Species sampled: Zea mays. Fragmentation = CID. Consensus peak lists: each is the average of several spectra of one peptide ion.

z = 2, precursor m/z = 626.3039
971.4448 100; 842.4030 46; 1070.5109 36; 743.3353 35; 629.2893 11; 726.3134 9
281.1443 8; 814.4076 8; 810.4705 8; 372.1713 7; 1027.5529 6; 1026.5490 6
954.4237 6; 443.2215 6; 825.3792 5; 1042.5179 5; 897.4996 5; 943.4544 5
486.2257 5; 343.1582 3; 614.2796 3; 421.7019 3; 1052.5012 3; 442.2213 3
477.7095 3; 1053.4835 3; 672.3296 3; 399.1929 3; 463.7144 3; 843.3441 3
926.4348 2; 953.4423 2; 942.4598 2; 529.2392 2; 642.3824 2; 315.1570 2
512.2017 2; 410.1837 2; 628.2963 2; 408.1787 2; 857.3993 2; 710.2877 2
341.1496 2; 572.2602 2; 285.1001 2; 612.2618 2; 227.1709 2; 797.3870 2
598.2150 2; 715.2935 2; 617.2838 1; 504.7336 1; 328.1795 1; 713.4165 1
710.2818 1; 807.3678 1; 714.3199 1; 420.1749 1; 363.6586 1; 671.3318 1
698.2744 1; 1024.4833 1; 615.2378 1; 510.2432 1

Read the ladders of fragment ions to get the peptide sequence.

The precursor has m/z 626.3039 and charge 2+, which gives a neutral mass of 1250.593 Da.

b fragments, read from the N-terminus, starting with one proton (1.007):
b 315.1570: +314.1497 = a gap that could be Q + W
b 443.2215: +128.0645 = Q
b 629.2893: +186.0678 = W
b 743.3353: +114.0460 = N
b 842.4030: +99.0677 = V
b 971.4448: +129.0418 = E
b 1070.5109: +99.0661 = V
Whole peptide (MH+, less water) minus the last b ion: 163.08 = Y

Sequence with mass gaps: [gap 314.1497]QWNVEVY.

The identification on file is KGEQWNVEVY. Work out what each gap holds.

Gap 314.1497 -> KGE (314.159)
Its calculated mass is 1250.593 Da, and the precursor gives 1250.593.

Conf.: 0.99
Matched peaks: 281.1443 [y2], 315.1570 [b3], 328.1795 [int VEV], 343.1582 [int NVE], 363.6586 [b6-NH3^2+], 372.1713 [b6^2+], 410.1837 [y3], 421.7019 [b7^2+], 442.2213 [int NVEV], 443.2215 [b4], 477.7095 [b8-NH3^2+], 486.2257 [b8^2+], 529.2392 [int WNVE], 612.2618 [b5-NH3], 617.2838 [p-H2O^2+], 629.2893 [b5], 726.3134 [b6-NH3], 743.3353 [b6], 814.4076 [a7], 825.3792 [b7-NH3], 842.4030 [b7], 943.4544 [a8], 953.4423 [b8-H2O], 954.4237 [b8-NH3], 971.4448 [b8], 1042.5179 [a9], 1052.5012 [b9-H2O], 1053.4835 [b9-NH3], 1070.5109 [b9]